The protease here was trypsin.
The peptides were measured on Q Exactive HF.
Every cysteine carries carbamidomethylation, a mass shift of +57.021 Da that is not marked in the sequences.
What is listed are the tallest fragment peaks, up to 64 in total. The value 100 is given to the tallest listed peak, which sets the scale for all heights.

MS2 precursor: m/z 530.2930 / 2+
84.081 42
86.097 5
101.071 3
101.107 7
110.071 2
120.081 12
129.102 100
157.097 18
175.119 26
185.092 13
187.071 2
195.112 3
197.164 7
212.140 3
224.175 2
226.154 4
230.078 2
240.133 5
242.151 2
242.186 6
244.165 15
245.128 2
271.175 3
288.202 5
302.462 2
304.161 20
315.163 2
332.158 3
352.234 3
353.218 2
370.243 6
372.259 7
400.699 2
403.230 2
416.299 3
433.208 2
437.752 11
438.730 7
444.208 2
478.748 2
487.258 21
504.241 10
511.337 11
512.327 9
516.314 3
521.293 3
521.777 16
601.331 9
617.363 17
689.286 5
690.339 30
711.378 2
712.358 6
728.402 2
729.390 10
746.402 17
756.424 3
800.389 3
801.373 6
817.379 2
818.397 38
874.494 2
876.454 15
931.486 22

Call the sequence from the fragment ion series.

The precursor's neutral mass is 1058.571 Da, given m/z 530.2930 and charge 2+.

Reading the y ions from the C-terminus, with water plus a proton (19.018) as the start:
y1 175.119: +156.101 = R
y2 304.161: +129.042 = E
y3 433.208: +129.047 = E
y4 504.241: +71.033 = A
y 690.339: +186.098 = maybe W, or S + V; order not shown
y 818.397: +128.058 = Q
y 931.486: +113.089 = L/I
From the end of the y ladder to the whole peptide (MH+): 128.09 = K

b series, read from the N-terminus, starting from a proton (1.007):
b2 242.186: +241.179 = maybe K + L/I; order not shown
b3 370.243: +128.057 = Q
b 756.424: +386.181 = a gap, not read here
From the last b ion to the whole peptide (MH+, less water): 285.14 = maybe E + R, or V + W; order not shown

What the steps support is KLQ(186.098 Da)AEER; they leave the rest open. Leu and Ile weigh the same, so both are written L.

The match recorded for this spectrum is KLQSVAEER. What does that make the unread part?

- SV: calculated 186.100, observed 186.098
Whole peptide: calculated 1058.572 Da, measured 1058.571.

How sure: 0.99
Ions assigned: 84.08 [imm. K-NH3], 86.10 [imm. L/I], 101.07 [imm. Q], 101.11 [a1], 175.12 [y1], 224.18 [b2-H2O], 242.19 [b2], 304.16 [y2], 352.23 [b3-H2O], 353.22 [b3-NH3], 370.24 [b3], 400.70 [y7-H2O++], 433.21 [y3], 504.24 [y4], 521.29 [prec-H2O++], 521.78 [prec-NH3++], 690.34 [y6], 756.42 [b7], 800.39 [y7-H2O], 801.37 [y7-NH3], 818.40 [y7], 931.49 [y8]
Likely also present: SPFQNDKPK (2+), giving 185.09 [b2], 244.17 [y2], 332.16 [b3], 372.26 [y3], 601.33 [y5], 689.29 [b6], 729.39 [y6], 817.38 [b7], 876.45 [y7]